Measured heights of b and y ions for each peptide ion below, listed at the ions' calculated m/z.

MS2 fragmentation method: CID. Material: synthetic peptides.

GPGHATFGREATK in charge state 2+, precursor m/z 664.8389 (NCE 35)
212.103  20 "b3+"
248.160  110 "y2+"
261.127  30 "b6++"
319.198  110 "y3+"
331.185  50 "y6++"
349.162  190 "b4+"
404.719  10 "y7++"
420.199  350 "b5+"
441.222  40 "b9++"
448.240  90 "y4+"
490.762  30 "y9++"
505.744  110 "b10++"
521.247  160 "b6+"
541.262  360 "b11++"
559.291  569 "y10++"
587.802  470 "y11++"
591.786  999 "b12++"
604.341  90 "y5+"
636.328  190 "y12++"
661.363  20 "y6+"
668.315  20 "b7+"
725.337  60 "b8+"
808.431  320 "y7+"
881.438  90 "b9+"
909.479  769 "y8+"
980.516  779 "y9+"
1010.480  160 "b10+"
1081.517  230 "b11+"
1117.575  40 "y10+"
1174.596  70 "y11+"
1182.565  280 "b12+"

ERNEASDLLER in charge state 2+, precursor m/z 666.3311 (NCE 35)
286.151  50 "b2+"
304.162  40 "y2+"
400.194  40 "b3+"
401.670  20 "b7++"
417.246  30 "y3+"
458.212  20 "b8++"
514.754  30 "b9++"
523.759  10 "y9++"
529.237  120 "b4+"
530.330  859 "y4+"
579.275  20 "b10++"
600.274  70 "b5+"
601.810  999 "y10++"
645.357  80 "y5+"
687.306  20 "b6+"
732.389  100 "y6+"
802.333  619 "b7+"
803.426  490 "y7+"
915.417  80 "b8+"
932.468  60 "y8+"
1028.501  170 "b9+"
1046.511  130 "y9+"
1157.543  170 "b10+"

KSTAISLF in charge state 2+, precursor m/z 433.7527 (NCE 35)
166.086  450 "y1+"
279.170  80 "y2+"
317.182  10 "b3+"
351.213  70 "b7++"
366.202  450 "y3+"
388.219  70 "b4+"
479.286  40 "y4+"
501.303  759 "b5+"
550.324  20 "y5+"
588.335  110 "b6+"
701.419  999 "b7+"